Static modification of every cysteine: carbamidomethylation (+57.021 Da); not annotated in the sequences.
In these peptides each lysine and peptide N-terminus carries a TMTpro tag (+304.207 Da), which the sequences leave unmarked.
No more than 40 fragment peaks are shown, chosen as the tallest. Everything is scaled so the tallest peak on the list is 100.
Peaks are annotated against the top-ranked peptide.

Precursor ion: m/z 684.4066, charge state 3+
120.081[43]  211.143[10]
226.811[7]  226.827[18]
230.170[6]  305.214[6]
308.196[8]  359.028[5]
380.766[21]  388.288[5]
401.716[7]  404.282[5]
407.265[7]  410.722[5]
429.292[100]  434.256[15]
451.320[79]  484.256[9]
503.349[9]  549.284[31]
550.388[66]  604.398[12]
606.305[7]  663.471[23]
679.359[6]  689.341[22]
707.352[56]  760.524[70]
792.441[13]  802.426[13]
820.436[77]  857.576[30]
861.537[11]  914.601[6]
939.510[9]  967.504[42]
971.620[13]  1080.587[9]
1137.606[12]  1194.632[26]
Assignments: [(451.320, "y1"), (550.388, "y2"), (663.471, "y3"), (760.524, "y4"), (380.766, "y4^2+"), (857.576, "y5"), (429.292, "y5^2+"), (914.601, "y6"), (971.620, "y7"), (434.256, "b1"), (549.284, "b2"), (606.305, "b3"), (707.352, "b4"), (820.436, "b5"), (967.504, "b6"), (1080.587, "b7"), (1137.606, "b8"), (1194.632, "b9"), (689.341, "b4-H2O"), (802.426, "b5-H2O"), (679.359, "a4"), (792.441, "a5"), (939.510, "a6"), (211.143, "PL internal"), (308.196, "PPL internal"), (407.265, "PPLV internal"), (120.081, "Imm-F"), (305.214, "tag ion")]
Best match: EN(+0.98)GTIFLGGPPLVK - 0.99
Modified residues: deamidation on N2
Elemental formula: C83[13C]14H157N17[15N]4O26
Backbone bonds with an ion: 13 of 13
Source protein: 3-methylcrotonoyl-CoA carboxylase beta subunit (mccB, Q6MHG5)
Position in protein: 207-220
Measured neutral mass: 2050.198 Da
Stretches of unproven order: none

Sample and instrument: Proteolytic enzyme: trypsin. Instrument of acquisition: Orbitrap Fusion Lumos.